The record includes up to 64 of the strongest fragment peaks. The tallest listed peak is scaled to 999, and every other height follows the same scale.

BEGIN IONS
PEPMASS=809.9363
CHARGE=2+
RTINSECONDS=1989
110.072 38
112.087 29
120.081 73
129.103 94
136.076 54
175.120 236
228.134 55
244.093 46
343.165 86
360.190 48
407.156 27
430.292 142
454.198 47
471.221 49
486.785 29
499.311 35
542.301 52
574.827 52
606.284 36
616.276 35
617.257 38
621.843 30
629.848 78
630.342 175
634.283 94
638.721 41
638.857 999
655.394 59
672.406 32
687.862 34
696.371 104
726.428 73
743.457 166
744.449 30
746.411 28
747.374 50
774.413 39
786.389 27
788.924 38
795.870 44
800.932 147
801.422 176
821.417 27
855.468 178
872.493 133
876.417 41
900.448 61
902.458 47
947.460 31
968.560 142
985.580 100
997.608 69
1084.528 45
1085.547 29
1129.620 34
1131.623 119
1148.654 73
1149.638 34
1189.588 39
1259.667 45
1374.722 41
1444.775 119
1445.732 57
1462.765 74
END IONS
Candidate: AGVDQYIEALEVRR [99%]
Mods: none
Theoretical neutral mass: 1617.8475 Da
Backbone bonds with an ion: 10 of 13
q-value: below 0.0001
Protein: Periplasmic [NiFe] hydrogenase large subunit (hysA, Q72AS3)
Location: 157-170
Species: Nitratidesulfovibrio vulgaris
Precursor neutral mass: 1617.858 Da
Residues the ladder does not order: G2-V3, L10-E11, V12-R13
Matched peaks:
immonium R-NH3 112.087
immonium Y 136.076
y1 175.120
b3 228.134
internal-DQ 244.093
b4 343.165
internal-DQY 407.156
y3 430.292
b5-NH3 454.198
b5 471.221
y4-NH3 542.301
y9++ 574.827
b6-H2O 616.276
b6-NH3 617.257
y10-H2O++ 629.848
y10-NH3++ 630.342
b6 634.283
y10++ 638.857
y5-NH3 655.394
y5 672.406
y11-NH3++ 687.862
y11++ 696.371
y6-NH3 726.428
y6 743.457
b7 747.374
y13++ 774.413
precursor-H2O++ 800.932
precursor-NH3++ 801.422
y7-NH3 855.468
y7 872.493
b8 876.417
b9 947.460
y8-NH3 968.560
y8 985.580
y9-NH3 1131.623
y9 1148.654
b11 1189.588
y10-NH3 1259.667
y11-NH3 1374.722

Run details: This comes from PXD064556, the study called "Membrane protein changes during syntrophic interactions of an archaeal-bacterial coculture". Species listed for the study: Nitratidesulfovibrio vulgaris str. Hildenborough and Methanococcus maripaludis S2. Sample details: material: whole cells; medium: CCMA medium, anaerobic, 37 °C; time: stationary phase. The digest was prepared with trypsin. Measured on Orbitrap Exploris 480 (HCD).